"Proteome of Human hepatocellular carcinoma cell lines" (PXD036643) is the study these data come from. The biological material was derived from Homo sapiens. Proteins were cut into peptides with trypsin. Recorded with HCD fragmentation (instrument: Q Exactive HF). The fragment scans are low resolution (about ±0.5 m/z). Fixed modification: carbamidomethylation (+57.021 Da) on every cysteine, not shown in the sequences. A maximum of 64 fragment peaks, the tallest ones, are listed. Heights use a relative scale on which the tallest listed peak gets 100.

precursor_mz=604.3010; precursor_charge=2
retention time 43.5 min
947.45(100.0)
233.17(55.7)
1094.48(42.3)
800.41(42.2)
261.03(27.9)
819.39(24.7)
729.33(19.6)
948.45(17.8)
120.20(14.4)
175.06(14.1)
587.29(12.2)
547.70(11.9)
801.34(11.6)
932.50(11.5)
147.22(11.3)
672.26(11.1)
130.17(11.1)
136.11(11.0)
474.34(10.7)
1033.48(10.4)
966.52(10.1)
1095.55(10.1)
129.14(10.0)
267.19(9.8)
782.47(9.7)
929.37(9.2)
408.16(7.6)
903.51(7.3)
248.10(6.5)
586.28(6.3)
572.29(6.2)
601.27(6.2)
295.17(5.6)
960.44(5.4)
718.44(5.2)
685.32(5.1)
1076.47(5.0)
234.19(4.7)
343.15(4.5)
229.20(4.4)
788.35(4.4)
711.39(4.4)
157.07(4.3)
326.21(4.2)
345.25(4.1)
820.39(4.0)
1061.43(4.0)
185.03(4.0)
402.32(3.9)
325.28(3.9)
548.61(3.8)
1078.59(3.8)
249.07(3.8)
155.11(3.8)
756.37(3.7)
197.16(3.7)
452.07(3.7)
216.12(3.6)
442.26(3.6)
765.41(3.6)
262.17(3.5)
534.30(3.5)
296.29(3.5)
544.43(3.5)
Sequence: IFFAGTETATK, carrying a sodium ion in place of a proton (+21.982 Da) at an undetermined site (very likely)
From protein: Amine oxidase [flavin-containing] A (MAOA, P21397); Precursor neutral mass: 1206.587 Da
Annotated peaks:
120.20  imm F
129.14  y1-H2O
130.17  y1-NH3
147.22  y1
233.17  a2
248.10  y2
261.03  b2
402.32  y4-H2O
408.16  b3
474.34  y9++
547.70  y10++
672.26  y6
711.39  y7-H2O
729.33  y7
788.35  b7
800.41  y8
801.34  y8 isotope
929.37  y9-H2O
947.45  y9
948.45  y9 isotope
960.44  b9
1033.48  a10
1061.43  b10
1076.47  y10-H2O
1094.48  y10
1095.55  y10 isotope